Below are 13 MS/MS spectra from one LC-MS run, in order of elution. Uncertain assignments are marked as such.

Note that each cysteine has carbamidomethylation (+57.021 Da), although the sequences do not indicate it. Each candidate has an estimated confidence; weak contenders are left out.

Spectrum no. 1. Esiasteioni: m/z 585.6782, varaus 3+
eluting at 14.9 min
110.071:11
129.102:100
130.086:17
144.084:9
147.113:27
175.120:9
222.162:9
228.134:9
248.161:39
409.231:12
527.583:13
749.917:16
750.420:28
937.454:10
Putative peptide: KKPVSKHELVFVDTK
Confidence: 0.60
Runners-up: nothing close
Precursor neutral mass: 1754.013 Da
Fragment matches: y1 147.113; y2 248.161; y13^2 749.917; b2^2 129.102; y1-17 130.086; immonium H 110.071; y13^2 13C 750.420

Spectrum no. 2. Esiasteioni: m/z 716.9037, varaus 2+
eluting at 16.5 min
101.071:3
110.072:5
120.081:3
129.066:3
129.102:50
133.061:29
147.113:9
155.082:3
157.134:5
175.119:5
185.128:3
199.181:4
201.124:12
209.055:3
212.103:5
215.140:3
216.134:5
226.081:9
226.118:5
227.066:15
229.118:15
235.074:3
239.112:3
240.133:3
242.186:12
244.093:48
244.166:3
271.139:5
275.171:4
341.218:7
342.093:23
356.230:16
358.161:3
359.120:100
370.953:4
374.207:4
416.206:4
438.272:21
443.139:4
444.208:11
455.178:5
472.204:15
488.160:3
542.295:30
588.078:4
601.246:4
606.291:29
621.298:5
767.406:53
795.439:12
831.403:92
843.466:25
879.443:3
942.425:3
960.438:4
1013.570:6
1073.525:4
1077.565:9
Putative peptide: LKNPNAPM[Oxidation]LPPPK
Confidence: 0.90
Runners-up: nothing close
Mass error: +1.4 ppm; Matched intensity: 19%; Backbone bonds with an ion: 7 of 12; Precursor neutral mass: 1431.793 Da; Residues the ladder does not order: L1-K2, P4-A6, P7-L9
Fragment matches: y1 147.113; y2 244.166; y3 341.218; y4 438.272; y7 795.439; y10 1077.565; b2 242.186; b3 356.230; y1-18 129.102; y10-64 1013.570

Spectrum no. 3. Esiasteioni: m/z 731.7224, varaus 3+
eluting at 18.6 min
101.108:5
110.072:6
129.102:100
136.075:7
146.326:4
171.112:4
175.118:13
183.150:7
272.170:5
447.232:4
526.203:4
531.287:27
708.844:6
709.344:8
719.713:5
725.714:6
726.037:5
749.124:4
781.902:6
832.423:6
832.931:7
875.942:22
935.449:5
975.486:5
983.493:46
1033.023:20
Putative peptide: KVSQSTSSLVDTSVSATSRPR
Confidence: 0.90
Runners-up: nothing close
Mass error: +2.6 ppm; Matched intensity: 50%; Backbone bonds with an ion: 8 of 20; Precursor neutral mass: 2192.145 Da; Residues the ladder does not order: S3-Q4, S7-D11, T12-R19
Fragment matches: y1 175.118; y2 272.170; y10^2 531.287; y15^2 781.902; y16^2 832.423; y17^2 875.942; y19^2 983.493; y20^2 1033.023; a1 101.108; prec-18^3 725.714; prec-17^3 726.037; y16^2 13C 832.931

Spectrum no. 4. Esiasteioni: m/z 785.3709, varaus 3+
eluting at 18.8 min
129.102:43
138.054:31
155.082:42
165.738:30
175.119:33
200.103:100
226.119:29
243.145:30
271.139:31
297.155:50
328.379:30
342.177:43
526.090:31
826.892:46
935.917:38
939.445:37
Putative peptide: GAAAAAAAM[Oxidation]ASETSGHQGYQGFRK
Confidence: 0.60
Runners-up: nothing close
Precursor neutral mass: 2353.091 Da
Fragment matches: y15^2 826.892; b3 200.103; b4 271.139; b5 342.177; y1-18 129.102; a4 243.145

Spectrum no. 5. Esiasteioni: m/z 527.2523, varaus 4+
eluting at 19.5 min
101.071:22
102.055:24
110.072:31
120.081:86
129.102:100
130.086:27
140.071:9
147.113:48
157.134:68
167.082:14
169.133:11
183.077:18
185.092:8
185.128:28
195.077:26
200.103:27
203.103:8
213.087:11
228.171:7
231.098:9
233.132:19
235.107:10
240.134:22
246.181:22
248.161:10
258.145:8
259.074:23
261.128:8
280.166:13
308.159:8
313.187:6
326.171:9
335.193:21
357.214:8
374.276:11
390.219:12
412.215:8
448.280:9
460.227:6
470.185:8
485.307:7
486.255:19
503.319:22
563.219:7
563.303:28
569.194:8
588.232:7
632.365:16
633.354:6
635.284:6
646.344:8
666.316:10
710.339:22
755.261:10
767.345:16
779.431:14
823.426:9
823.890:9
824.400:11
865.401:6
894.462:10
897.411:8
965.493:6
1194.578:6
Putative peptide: LAQM[Oxidation]ISDHNDADFEEKVK
Confidence: 0.99
Runners-up: nothing close
Mass error: +3.1 ppm; Matched intensity: 68%; Backbone bonds with an ion: 14 of 17; Precursor neutral mass: 2104.980 Da; Residues the ladder does not order: L1-A2, S6-D7, N9-D10
Fragment matches: y1 147.113; y2 246.181; y3 374.276; y4 503.319; y5 632.365; y6 779.431; y6^2 390.219; y7 894.462; y8 965.493; y10 1194.578; y11^2 666.316; y13^2 767.345; y14^2 823.890; y15^2 897.411; b2 185.128; b3 313.187; b4 460.227; y1-18 129.102; y1-17 130.086; y2-18 228.171; y4-18 485.307; y15-64^2 865.401; a2 157.134; int(AQ) 200.103; int(M[Oxidation]I-28) 233.132; int(EK-18) 240.134; int(EK) 258.145; int(M[Oxidation]I) 261.128; int(EKV) 357.214; int(EEKV) 486.255; immonium Q 101.071; immonium E 102.055; immonium H 110.072; immonium F 120.081

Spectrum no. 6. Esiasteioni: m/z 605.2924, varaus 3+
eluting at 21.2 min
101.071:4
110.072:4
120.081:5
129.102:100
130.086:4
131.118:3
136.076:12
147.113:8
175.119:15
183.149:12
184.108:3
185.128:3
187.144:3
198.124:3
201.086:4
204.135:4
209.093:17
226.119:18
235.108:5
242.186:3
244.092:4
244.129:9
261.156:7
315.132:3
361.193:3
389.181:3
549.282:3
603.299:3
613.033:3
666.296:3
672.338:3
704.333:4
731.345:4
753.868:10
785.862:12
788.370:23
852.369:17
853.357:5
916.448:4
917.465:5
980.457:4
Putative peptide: DKYAENLKGESAM[Oxidation]WR
Confidence: 0.99
Runners-up: nothing close
Mass error: +4.9 ppm; Matched intensity: 39%; Backbone bonds with an ion: 7 of 14; Precursor neutral mass: 1812.855 Da; Residues the ladder does not order: D1-K2, A4-L7, G9-E10, S11-M13
Fragment matches: y1 175.119; y2 361.193; y5 666.296; y7 852.369; y8 980.457; y12^2 704.333; y13^2 785.862; b2 244.129; y6-64 731.345; y7-64 788.370; y12-64^2 672.338; y13-64^2 753.868; b2-18 226.119; b3-18 389.181; immonium Y 136.076

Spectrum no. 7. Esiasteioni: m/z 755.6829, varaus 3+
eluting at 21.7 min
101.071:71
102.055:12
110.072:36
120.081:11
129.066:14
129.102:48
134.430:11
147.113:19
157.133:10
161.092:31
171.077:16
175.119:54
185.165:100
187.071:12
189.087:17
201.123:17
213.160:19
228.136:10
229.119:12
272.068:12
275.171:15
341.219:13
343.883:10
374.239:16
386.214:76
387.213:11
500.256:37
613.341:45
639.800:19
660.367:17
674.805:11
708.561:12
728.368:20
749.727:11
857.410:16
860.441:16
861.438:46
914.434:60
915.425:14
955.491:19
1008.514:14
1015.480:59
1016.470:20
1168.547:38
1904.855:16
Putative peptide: TSLSM[Oxidation]KDVDQETGEDLNPNR
Confidence: 0.90
Runners-up: nothing close
Mass error: +1.9 ppm; Matched intensity: 44%; Backbone bonds with an ion: 9 of 19; Precursor neutral mass: 2264.027 Da; Residues the ladder does not order: T1-S2, L3-E11, P18-N19
Fragment matches: y1 175.119; y3 386.214; y4 500.256; y5 613.341; y6 728.368; y7 857.410; y8 914.434; y9 1015.480; b2 189.087; b2-18 171.077; a2 161.092; immonium Q 101.071; immonium E 102.055

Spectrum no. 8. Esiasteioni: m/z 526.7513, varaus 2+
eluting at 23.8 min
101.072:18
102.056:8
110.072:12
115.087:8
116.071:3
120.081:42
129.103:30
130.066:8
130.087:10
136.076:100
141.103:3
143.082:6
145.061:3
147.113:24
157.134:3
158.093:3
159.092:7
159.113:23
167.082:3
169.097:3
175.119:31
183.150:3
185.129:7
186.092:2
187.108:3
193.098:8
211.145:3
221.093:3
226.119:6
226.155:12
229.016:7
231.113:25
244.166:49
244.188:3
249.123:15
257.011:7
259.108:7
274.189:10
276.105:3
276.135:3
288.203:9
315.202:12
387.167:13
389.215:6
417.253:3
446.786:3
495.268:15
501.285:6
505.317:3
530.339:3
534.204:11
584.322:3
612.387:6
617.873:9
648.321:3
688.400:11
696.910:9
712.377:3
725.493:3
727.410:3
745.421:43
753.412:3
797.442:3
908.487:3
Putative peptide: EFQM[Oxidation]WAPK
Confidence: 0.90
Runners-up: nothing close
Mass error: +7.9 ppm; Matched intensity: 39%; Backbone bonds with an ion: 5 of 7; Precursor neutral mass: 1051.488 Da; Residues the ladder does not order: E1-Q3
Fragment matches: y1 147.113; y2 244.166; y3 315.202; y4 501.285; y5 648.321; y1-18 129.103; y1-17 130.087; y2-18 226.155; y5-64 584.322; y6-64 712.377; b2-18 259.108; b3-18 387.167; b4-18 534.204; a1 102.056; a2 249.123; immonium Q 101.072; immonium F 120.081; immonium W 159.092

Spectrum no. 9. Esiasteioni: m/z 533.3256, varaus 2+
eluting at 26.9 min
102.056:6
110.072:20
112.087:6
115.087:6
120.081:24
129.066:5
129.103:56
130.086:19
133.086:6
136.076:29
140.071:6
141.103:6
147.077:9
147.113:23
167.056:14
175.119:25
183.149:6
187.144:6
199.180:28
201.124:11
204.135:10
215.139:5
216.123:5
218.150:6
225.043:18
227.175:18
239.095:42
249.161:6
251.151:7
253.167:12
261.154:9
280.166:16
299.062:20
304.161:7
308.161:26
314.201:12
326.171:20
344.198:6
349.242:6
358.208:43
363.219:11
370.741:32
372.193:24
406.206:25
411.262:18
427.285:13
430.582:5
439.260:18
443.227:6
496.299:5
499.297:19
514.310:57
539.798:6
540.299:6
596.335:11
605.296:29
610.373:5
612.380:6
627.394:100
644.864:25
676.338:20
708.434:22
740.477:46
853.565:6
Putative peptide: [Gln->pyro-Glu]-QTLLLRPGGK
Confidence: 0.99
Runners-up: nothing close
Mass error: +2.3 ppm; Matched intensity: 53%; Backbone bonds with an ion: 8 of 9; Precursor neutral mass: 1064.637 Da; Residues the ladder does not order: Q1-T2
Fragment matches: y1 147.113; y2 204.135; y3 261.154; y4 358.208; y5 514.310; y6 627.394; y6^2 314.201; y7 740.477; y7^2 370.741; y8 853.565; y8^2 427.285; b3 326.171; b4 439.260; b6 708.434; y1-18 129.103; y1-17 130.086; y6-17 610.373; b3-18 308.161; a4 411.262; int(TL-28) 187.144; int(LL-28) 199.180; int(TL) 215.139; int(LL) 227.175; immonium R-17 112.087

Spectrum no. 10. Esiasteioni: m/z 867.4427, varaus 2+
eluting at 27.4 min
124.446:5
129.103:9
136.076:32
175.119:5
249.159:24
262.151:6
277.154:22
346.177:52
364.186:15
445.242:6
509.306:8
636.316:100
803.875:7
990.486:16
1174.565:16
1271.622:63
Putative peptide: YLSVPPSPNISTSESR
Confidence: 0.90
Runners-up: nothing close
Mass error: +4.4 ppm; Matched intensity: 93%; Backbone bonds with an ion: 7 of 15; Precursor neutral mass: 1732.871 Da; Residues the ladder does not order: Y1-L2, P6-S7, P8-E14
Fragment matches: y1 175.119; y2 262.151; y9 990.486; y11 1174.565; y12 1271.622; y12^2 636.316; b2 277.154; b3 364.186; b3-18 346.177; b4-18 445.242; a2 249.159; immonium Y 136.076

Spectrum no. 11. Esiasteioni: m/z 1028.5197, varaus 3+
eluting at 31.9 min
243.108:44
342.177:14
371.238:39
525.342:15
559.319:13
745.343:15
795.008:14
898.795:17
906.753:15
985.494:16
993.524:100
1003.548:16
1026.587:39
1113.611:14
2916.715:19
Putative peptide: NQVSSQTPQQPPTSTFQNSPSALVSTPVR
Confidence: 0.90
Runners-up: nothing close
Mass error: +1.7 ppm; Matched intensity: 71%; Backbone bonds with an ion: 8 of 28; Precursor neutral mass: 3082.537 Da; Residues the ladder does not order: N1-Q2, S4-T7, P8-Q10, P11-N18, P20-V24, S25-T26, P27-R29
Fragment matches: y3 371.238; y5 559.319; y10 1026.587; y11 1113.611; y19^2 993.524; b2 243.108; b3 342.177; b7 745.343

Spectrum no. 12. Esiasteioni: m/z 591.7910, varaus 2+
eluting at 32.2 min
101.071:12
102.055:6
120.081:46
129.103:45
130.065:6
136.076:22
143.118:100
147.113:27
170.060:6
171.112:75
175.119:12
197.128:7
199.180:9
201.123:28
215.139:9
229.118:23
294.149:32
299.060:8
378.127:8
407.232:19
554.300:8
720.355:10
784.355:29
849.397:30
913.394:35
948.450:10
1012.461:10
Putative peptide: GLVEDDFLM[Oxidation]K
Confidence: 0.99
Runners-up: nothing close
Mass error: +3.1 ppm; Matched intensity: 84%; Backbone bonds with an ion: 7 of 9; Precursor neutral mass: 1181.567 Da; Residues the ladder does not order: G1-L2
Fragment matches: y1 147.113; y2 294.149; y3 407.232; y4 554.300; y6 784.355; y7 913.394; y8 1012.461; b2 171.112; y1-18 129.103; y6-64 720.355; y7-64 849.397; a2 143.118; int(VE-28) 201.123; int(VE) 229.118; int(DDF) 378.127; immonium E 102.055; immonium F 120.081

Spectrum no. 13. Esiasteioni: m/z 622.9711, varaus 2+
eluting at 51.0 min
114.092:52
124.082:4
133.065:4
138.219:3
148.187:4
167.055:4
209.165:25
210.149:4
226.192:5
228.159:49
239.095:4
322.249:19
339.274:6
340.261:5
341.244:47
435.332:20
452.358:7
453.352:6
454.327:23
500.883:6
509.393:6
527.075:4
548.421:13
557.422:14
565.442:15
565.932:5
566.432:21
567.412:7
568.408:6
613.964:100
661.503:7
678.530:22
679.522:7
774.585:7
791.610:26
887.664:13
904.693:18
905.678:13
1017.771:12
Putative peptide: not identified
Precursor neutral mass: 1243.928 Da

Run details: The sample originates from Homo sapiens. NP-40 lysates of 5-8F cells; anti-EphA2 co-immunoprecipitation with Protein G-Sepharose; SDS-PAGE with Coomassie staining; gel bands excised and in-gel trypsin digested; nanoLC-MS/MS on Q Exactive; Mascot search against Swiss-Prot human. Sample details: strain: 5-8F nasopharyngeal carcinoma cell line; material: cell lysate; health: nasopharyngeal carcinoma; extract: anti-EphA2 co-immunoprecipitate, SDS-PAGE in-gel tryptic digest. Proteins were cut into peptides with trypsin. The measurements used Q Exactive as the mass spectrometer and HCD for fragmentation.